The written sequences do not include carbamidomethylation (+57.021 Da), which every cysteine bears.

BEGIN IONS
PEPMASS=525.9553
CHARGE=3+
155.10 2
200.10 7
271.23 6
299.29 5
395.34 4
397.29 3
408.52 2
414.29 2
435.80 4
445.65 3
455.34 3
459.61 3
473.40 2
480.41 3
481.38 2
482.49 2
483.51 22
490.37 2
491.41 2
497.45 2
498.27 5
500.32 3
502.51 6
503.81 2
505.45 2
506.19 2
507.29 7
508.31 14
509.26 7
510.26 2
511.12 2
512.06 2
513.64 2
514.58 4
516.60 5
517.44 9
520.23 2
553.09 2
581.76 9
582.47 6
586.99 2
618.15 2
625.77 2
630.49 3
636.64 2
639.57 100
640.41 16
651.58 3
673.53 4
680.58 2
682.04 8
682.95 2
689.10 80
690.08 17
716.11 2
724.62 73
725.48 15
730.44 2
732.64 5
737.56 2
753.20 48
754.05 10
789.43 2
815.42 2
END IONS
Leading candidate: AGAVDFTVFSALIHK
Assignment confidence: firm
Elemental formula: C74H114N18O20
Precursor mass error: -1.0 ppm
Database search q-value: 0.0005
Precursor neutral mass: 1574.844 Da
Identified fragments: 200.10 [b(3)]; 299.29 [b(4)]; 397.29 [y(3)]; 408.52 [y(7)^2]; 414.29 [b(5)]; 483.51 [y(13)^3]; 508.31 [y(9)^2]; 639.57 [y(11)^2]; 689.10 [y(12)^2]; 724.62 [y(13)^2]; 753.20 [y(14)^2]

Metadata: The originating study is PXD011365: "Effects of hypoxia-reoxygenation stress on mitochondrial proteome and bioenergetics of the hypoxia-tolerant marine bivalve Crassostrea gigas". Taxon: Magallana gigas. Conditions of this sample: material: gill mitochondria; extract: phosphoprotein-enriched mitochondrial proteins. Digestion protease: trypsin. The fragment scans are low resolution (about ±0.5 m/z).